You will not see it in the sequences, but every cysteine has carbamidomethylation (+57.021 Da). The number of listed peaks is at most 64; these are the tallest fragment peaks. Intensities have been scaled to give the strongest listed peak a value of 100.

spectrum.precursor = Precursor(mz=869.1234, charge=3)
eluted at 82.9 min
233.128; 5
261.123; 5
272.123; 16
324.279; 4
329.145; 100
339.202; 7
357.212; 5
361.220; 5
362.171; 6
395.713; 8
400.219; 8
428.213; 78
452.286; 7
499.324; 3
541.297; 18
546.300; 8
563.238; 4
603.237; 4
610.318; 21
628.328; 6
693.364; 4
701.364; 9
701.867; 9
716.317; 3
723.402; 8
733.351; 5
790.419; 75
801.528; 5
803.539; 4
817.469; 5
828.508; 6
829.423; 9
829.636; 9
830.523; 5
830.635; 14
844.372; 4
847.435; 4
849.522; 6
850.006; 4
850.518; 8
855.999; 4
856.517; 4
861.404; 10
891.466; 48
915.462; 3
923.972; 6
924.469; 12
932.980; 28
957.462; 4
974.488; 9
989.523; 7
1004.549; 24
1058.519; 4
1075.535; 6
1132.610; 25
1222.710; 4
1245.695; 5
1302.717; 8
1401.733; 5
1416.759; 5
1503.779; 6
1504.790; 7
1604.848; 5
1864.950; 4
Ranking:
* [+43.0058]-DIGVISLPYTSNGLQITPFGQSVR (99%)
PTMs: carbamylation on the N-terminus
Elemental formula: C116H185N31O37
Calculated mass: 2604.3548 Da
Precursor error: -2.5 ppm
Backbone bonds with an ion: 18 of 23
Source protein: Mucin-6 (MUC6, Q6W4X9)
Protein positions: 117-140
Species: Homo sapiens
Order not fixed by the main ion series: D1-I2, P8-Y9, G20-Q21, S22-R24
Fragment matches: y3 at 361.220, y5 at 546.300, y6 at 693.364, y7 at 790.419, y7²⁺ at 395.713, y8 at 891.466, y9 at 1004.549, y10 at 1132.610, y11 at 1245.695, y12 at 1302.717, y13 at 1416.759, y14 at 1503.779, y15 at 1604.848, y17 at 1864.950, y17²⁺ at 932.980, y18²⁺ at 989.523, b2 at 272.123, b3 at 329.145, b4 at 428.213, b5 at 541.297, b6 at 628.328, y17-H2O²⁺ at 923.972, y17-NH3²⁺ at 924.469, b6-H2O at 610.318, b7-H2O at 723.402, a4 at 400.219, int PY-CO at 233.128, int PY at 261.123, int GVIS at 357.212, int PYT at 362.171, y14 M+1 at 1504.790

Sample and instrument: Sample: Homo sapiens. Conditions of this sample: strain: BT-474; material: cultured breast cancer cells; extract: full proteome, hydrophilic strong anion exchange fractionation; fraction: 6. The protease used was trypsin. The experiment used HCD for fragmentation.